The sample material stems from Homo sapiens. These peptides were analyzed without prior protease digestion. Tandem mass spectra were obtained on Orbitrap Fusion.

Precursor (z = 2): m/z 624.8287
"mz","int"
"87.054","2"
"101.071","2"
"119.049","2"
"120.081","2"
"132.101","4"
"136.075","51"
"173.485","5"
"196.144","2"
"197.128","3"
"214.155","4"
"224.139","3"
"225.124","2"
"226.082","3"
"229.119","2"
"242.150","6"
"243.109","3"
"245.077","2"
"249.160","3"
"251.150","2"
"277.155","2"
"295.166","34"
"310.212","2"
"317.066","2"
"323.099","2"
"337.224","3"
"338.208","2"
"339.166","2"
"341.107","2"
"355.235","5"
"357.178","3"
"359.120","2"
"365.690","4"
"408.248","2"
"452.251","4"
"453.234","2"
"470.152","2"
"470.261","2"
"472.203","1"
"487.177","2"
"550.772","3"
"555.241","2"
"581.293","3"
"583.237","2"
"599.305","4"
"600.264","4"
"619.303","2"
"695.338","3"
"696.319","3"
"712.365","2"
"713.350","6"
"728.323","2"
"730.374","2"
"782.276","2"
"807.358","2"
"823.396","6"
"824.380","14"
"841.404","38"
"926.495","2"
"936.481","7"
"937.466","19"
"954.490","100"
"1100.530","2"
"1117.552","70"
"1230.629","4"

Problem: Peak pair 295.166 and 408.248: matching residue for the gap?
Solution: The residue mass of leucine or isoleucine (L/I) is 113.084, which matches the gap of 113.082.

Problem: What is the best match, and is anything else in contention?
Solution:
#1 QLIDENQLYL - 99%

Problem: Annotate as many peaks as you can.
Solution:
  132.101 y1
  295.166 y2
  408.248 y3
  242.150 b2
  355.235 b3
  470.261 b4
  599.305 b5
  713.350 b6
  841.404 b7
  954.490 b8
  1117.552 b9
  277.155 y2-H2O
  224.139 b2-H2O
  225.124 b2-NH3
  337.224 b3-H2O
  338.208 b3-NH3
  452.251 b4-H2O
  453.234 b4-NH3
  581.293 b5-H2O
  695.338 b6-H2O
  696.319 b6-NH3
  823.396 b7-H2O
  824.380 b7-NH3
  936.481 b8-H2O
  937.466 b8-NH3
  1100.530 b9-NH3
  101.071 a1
  214.155 a2
  926.495 a8
  229.119 internal-ID
  243.109 internal-NQ
  245.077 internal-DE
  341.107 internal-DEN-H2O
  359.120 internal-DEN
  472.203 internal-IDEN
  487.177 internal-DENQ
  87.054 immonium N
  136.075 immonium Y

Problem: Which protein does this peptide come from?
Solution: Tubulin-specific chaperone E (TBCE, Q15813), residues 263 to 272.

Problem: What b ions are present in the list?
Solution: b2, b3, b4, b5, b6, b7, b8 and b9.

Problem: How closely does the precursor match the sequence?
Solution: +2.5 ppm, based on a calculated m/z of 624.8272.

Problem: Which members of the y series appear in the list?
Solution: y1, y2 and y3.